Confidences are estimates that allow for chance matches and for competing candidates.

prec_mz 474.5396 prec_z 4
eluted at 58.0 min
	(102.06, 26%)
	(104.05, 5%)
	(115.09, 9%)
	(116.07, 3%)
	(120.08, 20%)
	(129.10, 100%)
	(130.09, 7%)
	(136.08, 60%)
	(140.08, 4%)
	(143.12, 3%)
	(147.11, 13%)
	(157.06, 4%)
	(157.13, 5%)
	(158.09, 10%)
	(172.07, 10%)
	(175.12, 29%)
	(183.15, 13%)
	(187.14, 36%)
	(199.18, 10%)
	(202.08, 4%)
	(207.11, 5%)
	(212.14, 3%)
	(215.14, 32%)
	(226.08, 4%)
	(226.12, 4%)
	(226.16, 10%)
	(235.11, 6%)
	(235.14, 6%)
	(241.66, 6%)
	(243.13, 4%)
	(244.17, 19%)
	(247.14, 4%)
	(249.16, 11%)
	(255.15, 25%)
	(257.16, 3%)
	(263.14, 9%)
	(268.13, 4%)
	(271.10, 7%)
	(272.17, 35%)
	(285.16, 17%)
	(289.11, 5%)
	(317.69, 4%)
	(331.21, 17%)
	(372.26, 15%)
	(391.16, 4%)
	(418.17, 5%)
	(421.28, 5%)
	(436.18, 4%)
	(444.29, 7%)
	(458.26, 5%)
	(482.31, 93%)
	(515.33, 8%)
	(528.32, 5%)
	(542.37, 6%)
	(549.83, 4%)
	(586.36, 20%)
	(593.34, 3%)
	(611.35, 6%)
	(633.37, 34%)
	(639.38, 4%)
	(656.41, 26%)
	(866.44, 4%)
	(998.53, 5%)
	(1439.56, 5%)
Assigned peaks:
- 147.11: y1 +K
- 244.17: y2 +P
- 372.26: y3 +K
- 542.37: y5 +GI
- 656.41: y6 +N
- 458.26: b4
- 129.10: y1-H2O
- 130.09: y1-NH3
- 226.16: y2-H2O
- 639.38: y6-NH3
- 102.06: Imm-E
Assignment: KTLDKLIENAINGIKPK [90%]
Modified residues: none
Calculated monoisotopic mass: 1894.1251 Da
Share of listed intensity explained: 26%
Bonds covered: 6 of 16
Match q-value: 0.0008
Source protein: Lipoprotein (FUT82_13800, A0A0B7GT51)

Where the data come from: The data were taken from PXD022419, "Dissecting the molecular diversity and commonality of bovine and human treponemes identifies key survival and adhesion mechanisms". Proteolytic enzyme: trypsin. Source instrument: Q Exactive.